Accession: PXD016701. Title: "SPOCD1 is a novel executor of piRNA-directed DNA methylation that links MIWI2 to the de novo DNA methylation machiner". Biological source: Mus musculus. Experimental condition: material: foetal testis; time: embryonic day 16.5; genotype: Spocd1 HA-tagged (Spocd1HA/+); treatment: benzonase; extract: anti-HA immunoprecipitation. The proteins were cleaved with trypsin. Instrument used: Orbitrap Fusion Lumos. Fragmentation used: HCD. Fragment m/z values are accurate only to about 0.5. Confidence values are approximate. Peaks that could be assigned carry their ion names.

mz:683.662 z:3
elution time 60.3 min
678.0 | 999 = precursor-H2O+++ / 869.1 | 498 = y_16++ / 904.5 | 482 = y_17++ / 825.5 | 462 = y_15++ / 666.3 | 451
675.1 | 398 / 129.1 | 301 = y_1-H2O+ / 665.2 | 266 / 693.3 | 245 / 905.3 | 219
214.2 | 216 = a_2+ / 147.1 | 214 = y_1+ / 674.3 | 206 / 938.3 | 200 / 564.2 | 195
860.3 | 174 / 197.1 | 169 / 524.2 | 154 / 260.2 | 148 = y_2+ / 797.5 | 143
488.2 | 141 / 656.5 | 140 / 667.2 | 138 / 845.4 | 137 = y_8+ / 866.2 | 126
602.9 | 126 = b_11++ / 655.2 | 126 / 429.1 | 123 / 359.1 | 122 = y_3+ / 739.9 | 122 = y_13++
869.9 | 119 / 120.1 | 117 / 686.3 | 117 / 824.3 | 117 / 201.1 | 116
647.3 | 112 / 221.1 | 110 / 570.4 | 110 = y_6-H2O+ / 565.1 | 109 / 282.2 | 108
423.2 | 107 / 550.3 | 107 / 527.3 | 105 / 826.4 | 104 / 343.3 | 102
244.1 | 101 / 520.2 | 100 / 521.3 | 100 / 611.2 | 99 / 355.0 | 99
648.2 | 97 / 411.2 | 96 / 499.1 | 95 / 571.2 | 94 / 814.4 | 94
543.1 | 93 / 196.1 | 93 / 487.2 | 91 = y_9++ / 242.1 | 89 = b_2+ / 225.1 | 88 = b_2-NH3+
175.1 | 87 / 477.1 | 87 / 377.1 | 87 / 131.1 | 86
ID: QLASGNC[+57.0215]SEEKC[+57.0215]PAASVLK
Confidence: very high
Elemental formula: C83H141N25O31S2; Calculated monoisotopic mass: 2047.9667 Da; Bond coverage: 9 of 18; Protein match: RING finger protein 214 (Rnf214, Q8BFU3); Protein's organism: Mus musculus; Order not shown by the fragments: Q1-L2, G5-N6, C7-E10, C12-S16